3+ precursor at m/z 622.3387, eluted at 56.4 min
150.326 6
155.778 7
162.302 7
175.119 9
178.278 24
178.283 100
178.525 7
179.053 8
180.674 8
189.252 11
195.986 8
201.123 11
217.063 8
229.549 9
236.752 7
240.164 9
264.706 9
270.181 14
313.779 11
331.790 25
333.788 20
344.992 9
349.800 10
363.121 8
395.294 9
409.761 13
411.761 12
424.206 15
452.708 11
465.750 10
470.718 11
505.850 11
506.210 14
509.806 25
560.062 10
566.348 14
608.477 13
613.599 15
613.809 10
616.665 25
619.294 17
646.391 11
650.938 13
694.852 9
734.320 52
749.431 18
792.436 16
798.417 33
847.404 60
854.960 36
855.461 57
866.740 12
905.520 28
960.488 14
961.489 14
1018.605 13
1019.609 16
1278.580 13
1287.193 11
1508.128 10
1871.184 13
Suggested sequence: GVILQHGSILLDLDEDK
Match confidence: confident
Mods: none | Elemental formula: C82H137N21O28 | Monoisotopic mass: 1863.9942 Da | Intensity explained: 45% | Cleavages seen: 8 of 16 | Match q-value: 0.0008 | Source protein: Octanoyltransferase LipM (lipM, P54511) | Taxon: Bacillus subtilis
Fragment annotation: 506.210 y4 | 619.294 y5 | 734.320 y6 | 847.404 y7 | 424.206 y7(2+) | 960.488 y8 | 798.417 y14(2+) | 854.960 y15(2+) | 270.181 b3 | 792.436 b8 | 905.520 b9 | 1018.605 b10 | 509.806 b10(2+) | 566.348 b11(2+) | 616.665 p-NH3(3+) | 855.461 y15(2+) iso1 | 961.489 y8 iso1 | 1019.609 b10 iso1

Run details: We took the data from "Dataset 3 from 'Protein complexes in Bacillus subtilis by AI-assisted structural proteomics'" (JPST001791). The material is from Bacillus subtilis subsp. subtilis str. 168. Conditions of this sample: strain: 168; material: cells, soluble proteome; treatment: in-cell crosslinking with DSSO; extract: crosslinked peptides enriched by cation exchange and size exclusion chromatography. The proteins were cleaved with trypsin. Instrument: Orbitrap Fusion Lumos.